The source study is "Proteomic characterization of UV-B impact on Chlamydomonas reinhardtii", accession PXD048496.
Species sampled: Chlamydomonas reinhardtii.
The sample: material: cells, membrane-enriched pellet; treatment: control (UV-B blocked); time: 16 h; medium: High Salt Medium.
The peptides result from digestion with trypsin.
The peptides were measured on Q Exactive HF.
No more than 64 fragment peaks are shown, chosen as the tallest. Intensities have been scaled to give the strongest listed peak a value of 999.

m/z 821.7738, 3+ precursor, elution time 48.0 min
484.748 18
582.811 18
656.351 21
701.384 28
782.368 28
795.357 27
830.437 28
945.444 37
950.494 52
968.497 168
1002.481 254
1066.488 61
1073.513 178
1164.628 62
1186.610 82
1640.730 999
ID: EAIKDVSPQPVILAGDEGAVEVAR
Reliability: 90%
Modified residues: none; Mass error: -0.9 ppm; Matched intensity: 46%; Bonds covered: 9 of 23; From protein: 1-deoxy-D-xylulose-5-phosphate reductoisomerase (CHLRE_12g546050v5, A0A2K3D6J2); Observed mass: 2462.300 Da; Residues the ladder does not order: E1-V6, S7-Q9, P10-V11, G18-R24
Marked peaks: y(7) 701.384, y(8) 830.437, y(9) 945.444, y(10) 1002.481, y(11) 1073.513, y(12) 1186.610, b(6) 656.351, b(9) 968.497, b(9)++ 484.748, b(11) 1164.628, b(11)++ 582.811, b(9)-H2O 950.494